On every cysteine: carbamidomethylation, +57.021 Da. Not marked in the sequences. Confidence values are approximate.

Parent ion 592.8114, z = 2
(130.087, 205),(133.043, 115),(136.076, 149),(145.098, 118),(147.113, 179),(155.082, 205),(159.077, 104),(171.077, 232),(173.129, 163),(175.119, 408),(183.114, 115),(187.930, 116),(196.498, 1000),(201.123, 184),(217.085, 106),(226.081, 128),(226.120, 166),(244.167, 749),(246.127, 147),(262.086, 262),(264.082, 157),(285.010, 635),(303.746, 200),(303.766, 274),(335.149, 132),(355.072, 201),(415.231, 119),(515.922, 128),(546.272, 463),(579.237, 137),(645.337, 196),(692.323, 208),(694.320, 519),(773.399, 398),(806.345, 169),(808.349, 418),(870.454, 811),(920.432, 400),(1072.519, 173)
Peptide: LSNPGAVMGNPK (prob. 0.99)
Modified residues: none | Monoisotopic mass: 1183.6019 Da | Matched intensity: 35% | From protein: Hemoglobin subunit beta (HBB, P02062) | Residues: 48-59 | Termini: one end was not made by the enzyme
Peak labels:
- y1-NH3, 130.09
- y1, 147.11
- a2, 173.13
- b2-H2O, 183.11
- b2, 201.12
- internal PGA, 226.12
- y2, 244.17
- y4, 415.23
- y5, 546.27
- y6, 645.34
- y8, 773.40
- y9, 870.45

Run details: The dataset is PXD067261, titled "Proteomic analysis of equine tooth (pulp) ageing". Taxonomy: Equus caballus. Recorded for this sample: material: dental pulp of cheek tooth; extract: guanidine hydrochloride extract. The protease used was trypsin. Note that the instrument was Q Exactive HF.